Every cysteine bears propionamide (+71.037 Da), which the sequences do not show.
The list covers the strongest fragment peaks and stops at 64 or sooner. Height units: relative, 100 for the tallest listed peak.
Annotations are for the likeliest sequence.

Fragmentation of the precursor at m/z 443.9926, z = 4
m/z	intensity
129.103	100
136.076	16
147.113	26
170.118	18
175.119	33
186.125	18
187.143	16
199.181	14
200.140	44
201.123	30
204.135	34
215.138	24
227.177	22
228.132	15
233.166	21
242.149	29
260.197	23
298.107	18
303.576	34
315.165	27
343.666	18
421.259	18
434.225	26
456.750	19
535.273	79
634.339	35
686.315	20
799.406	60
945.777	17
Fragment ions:
129.103  y1-H2O
147.113  y1
186.125  y2-H2O
199.181  int(LI-CO)
201.123  int(SL)
204.135  y2
227.177  int(LI)
242.149  int(IQ)
315.165  y3-H2O
343.666  b7++
434.225  y4
456.750  b9++
535.273  y5
634.339  y6
686.315  b7
799.406  b8
Match: NRPSSGSLIQVVTTEGK
Estimated probability: 99%
Competing matches: -
PTMs: none
Chemical formula: C74H129N23O27
Mass error: -0.9 ppm
Protein's organism: Bos taurus
Neutral mass: 1771.941 Da
Order not shown by the fragments: N1-S7, Q10-V11, T14-E15

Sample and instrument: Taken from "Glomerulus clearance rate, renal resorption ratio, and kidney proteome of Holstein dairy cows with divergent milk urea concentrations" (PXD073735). Origin (species): Bos taurus. Sample conditions: strain: German Holstein; material: kidney cortex and medulla; medium: total mixed ration, 15% crude protein. Digested with trypsin. MS used: Q Exactive HF.